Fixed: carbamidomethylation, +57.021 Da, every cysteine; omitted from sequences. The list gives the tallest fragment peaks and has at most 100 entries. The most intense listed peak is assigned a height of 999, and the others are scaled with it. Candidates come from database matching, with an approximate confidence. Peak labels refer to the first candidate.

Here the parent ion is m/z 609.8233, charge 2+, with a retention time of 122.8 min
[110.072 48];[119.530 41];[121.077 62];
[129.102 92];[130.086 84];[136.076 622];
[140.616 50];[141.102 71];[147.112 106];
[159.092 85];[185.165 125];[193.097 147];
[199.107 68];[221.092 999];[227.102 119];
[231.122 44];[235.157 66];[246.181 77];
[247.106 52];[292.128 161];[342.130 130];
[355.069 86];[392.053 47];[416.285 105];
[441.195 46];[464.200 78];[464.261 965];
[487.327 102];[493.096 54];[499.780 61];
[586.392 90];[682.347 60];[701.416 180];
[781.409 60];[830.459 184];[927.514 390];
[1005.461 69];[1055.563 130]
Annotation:
147.11,y1
246.18,y2
416.29,y4
487.33,y5
586.39,y6
701.42,y7
830.46,y8
927.51,y9
464.26,y9 2+
499.78,y10 2+
1055.56,y11
221.09,b2
292.13,b3
129.10,y1-H2O
130.09,y1-NH3
193.10,a2
199.11,internal PE-CO
227.10,internal PE
342.13,internal PED
441.20,internal PEDV
136.08,immonium Y
Proposed peptides:
1. YGAPEDVAGLVK (prob. 99%)
Modified residues: none
Chemical formula: C55H87N13O18
Calculated mass: 1217.6292 Da
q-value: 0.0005
Source protein: 3-oxoacyl-[acyl-carrier-protein] reductase (LOC112272853, A9SRU2)
Protein positions: 293-304
Taxon: Physcomitrium patens
Measured neutral mass: 1217.632 Da
Residues the ladder does not order: G9-L10

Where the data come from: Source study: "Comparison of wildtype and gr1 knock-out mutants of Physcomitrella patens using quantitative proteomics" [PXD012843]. The sample was prepared from Physcomitrium patens. The study asks how loss of the plastid/mitochondrial glutathione reductase GR1 affects the moss proteome and redox balance. Wild-type background (redox sensor line) and gr1 knockout protonema were metabolically labelled with 15N and mixed, under low light or after 1 h of high light, with one label swap per light condition. Sample conditions: material: protonema; treatment: high light; time: 1 h; mixed genotypes: wild type background (plastid roGFP2 sensor line) and gr1 knockout. The protease used was trypsin. Tandem mass spectra were obtained on Q Exactive by means of HCD fragmentation.